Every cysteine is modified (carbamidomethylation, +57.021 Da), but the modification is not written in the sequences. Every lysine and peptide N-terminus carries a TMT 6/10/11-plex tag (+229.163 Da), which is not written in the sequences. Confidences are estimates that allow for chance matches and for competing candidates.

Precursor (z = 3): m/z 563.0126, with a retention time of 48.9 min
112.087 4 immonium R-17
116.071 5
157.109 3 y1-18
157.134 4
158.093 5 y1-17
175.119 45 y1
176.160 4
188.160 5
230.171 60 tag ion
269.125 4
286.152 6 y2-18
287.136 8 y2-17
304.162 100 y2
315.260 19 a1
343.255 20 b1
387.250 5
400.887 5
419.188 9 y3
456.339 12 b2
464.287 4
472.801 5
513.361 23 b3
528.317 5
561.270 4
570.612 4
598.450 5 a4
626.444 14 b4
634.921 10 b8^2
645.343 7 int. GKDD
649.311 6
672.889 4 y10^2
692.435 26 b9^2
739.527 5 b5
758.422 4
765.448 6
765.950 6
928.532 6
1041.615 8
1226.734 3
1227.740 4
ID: ILGLLGKDDER (confident, 99%)
Chemical formula: C69[13C]8H133N17[15N]2O22 | Precursor mass error: +4.6 ppm | Intensity explained: 80% | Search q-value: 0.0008 | Order taken from the database: G6-D8

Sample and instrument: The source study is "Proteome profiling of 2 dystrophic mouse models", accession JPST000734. The sample was prepared from Mus musculus. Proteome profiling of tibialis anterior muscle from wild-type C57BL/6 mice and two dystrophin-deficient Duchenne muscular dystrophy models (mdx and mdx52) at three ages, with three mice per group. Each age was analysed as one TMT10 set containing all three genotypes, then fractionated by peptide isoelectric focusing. Cleaved with trypsin. Acquired on Q Exactive with HCD.